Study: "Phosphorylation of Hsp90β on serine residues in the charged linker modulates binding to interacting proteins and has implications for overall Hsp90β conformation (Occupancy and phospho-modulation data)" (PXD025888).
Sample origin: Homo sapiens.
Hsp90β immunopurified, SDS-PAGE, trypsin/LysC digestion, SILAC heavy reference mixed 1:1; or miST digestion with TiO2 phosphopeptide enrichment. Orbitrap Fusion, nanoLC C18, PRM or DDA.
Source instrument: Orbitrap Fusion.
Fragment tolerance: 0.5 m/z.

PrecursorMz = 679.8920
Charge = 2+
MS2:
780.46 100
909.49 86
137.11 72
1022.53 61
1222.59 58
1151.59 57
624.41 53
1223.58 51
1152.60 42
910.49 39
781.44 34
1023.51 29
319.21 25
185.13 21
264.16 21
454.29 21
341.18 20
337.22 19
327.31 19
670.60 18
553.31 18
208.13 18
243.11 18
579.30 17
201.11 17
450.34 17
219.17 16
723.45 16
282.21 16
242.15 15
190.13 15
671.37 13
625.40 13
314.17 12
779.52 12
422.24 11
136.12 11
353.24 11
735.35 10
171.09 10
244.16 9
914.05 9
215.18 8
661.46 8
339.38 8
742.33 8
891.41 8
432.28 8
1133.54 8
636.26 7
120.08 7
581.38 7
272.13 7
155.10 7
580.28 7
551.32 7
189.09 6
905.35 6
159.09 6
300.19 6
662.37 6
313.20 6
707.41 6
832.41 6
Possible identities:
- K[Label:13C(6)15N(2)]AELEGVAVTAPR[Label:13C(6)15N(4)] (confidence 99%)
Modifications: a heavy SILAC label on K1 and a heavy SILAC label on R13; Molecular formula: C46[13C]12H101N11[15N]6O19; Calculated monoisotopic mass: 1357.7684 Da; Protein match: Coiled-coil domain-containing protein 9 (CCDC9, Q9Y3X0); Location: 44-56; Taxon: Homo sapiens; Order not shown by the fragments: none
Fragment matches:
185.13	y1
190.13	b2-H2O
208.13	b2
264.16	y2-H2O
282.21	y2
319.21	b3-H2O
337.22	b3
353.24	y3
422.24	a4
432.28	b4-H2O
450.34	b4
454.29	y4
551.32	a5
553.31	y5
579.30	b5
580.28	b5 isotope
624.41	y6
625.40	y6 isotope
636.26	b6
707.41	a7
723.45	y7
735.35	b7
780.46	y8
781.44	y8 isotope
891.41	y9-H2O
905.35	b9
909.49	y9
910.49	y9 isotope
1022.53	y10
1023.51	y10 isotope
1133.54	y11-H2O
1151.59	y11
1152.60	y11 isotope
1222.59	y12
1223.58	y12 isotope